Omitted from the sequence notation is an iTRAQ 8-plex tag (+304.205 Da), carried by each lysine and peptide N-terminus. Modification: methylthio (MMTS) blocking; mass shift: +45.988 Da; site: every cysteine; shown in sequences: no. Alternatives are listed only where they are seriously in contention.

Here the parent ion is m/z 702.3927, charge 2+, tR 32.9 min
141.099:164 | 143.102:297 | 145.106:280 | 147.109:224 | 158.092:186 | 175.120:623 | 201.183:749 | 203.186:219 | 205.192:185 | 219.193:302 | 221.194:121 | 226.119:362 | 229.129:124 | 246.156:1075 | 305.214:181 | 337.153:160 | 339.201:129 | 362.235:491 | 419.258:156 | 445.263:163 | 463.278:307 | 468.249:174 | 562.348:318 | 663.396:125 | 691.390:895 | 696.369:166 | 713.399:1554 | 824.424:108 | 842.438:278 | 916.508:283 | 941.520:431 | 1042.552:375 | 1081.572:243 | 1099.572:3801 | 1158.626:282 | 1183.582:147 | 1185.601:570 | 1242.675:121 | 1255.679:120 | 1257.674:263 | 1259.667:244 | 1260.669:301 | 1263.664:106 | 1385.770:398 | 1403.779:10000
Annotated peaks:
y1-NH3	158.092
y1	175.120
y2-NH3	229.129
y2	246.156
whole tag	305.214
internal-PQL	339.201
b1	362.235
b2-H2O	445.263
b2	463.278
internal-EPQL	468.249
b3	562.348
a4	663.396
b4	691.390
y6-NH3	696.369
y6	713.399
y7-H2O	824.424
y7	842.438
b6	916.508
y8	941.520
y9	1042.552
b8	1158.626
precursor	1403.779
Ranked matches:
1. GTVEPQLEAR	confident, 99%
Chemical formula: C53[13C]7H102N17[15N]O20 | Monoisotopic mass: 1402.7723 Da | Explained intensity: 66% | Bond coverage: 7 of 9 | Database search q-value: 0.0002 | Source protein: Filamin-A (FLNA, P21333) | Protein positions: 428-437 | Organism: Homo sapiens | Order not shown by the fragments: P5-Q6, L7-E8

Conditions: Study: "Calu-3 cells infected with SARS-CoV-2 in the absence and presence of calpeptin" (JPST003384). The material is from Homo sapiens. The sample: strain: Calu-3; material: cells. Digestion of the proteins employed trypsin. Acquisition was done on TripleTOF 5600.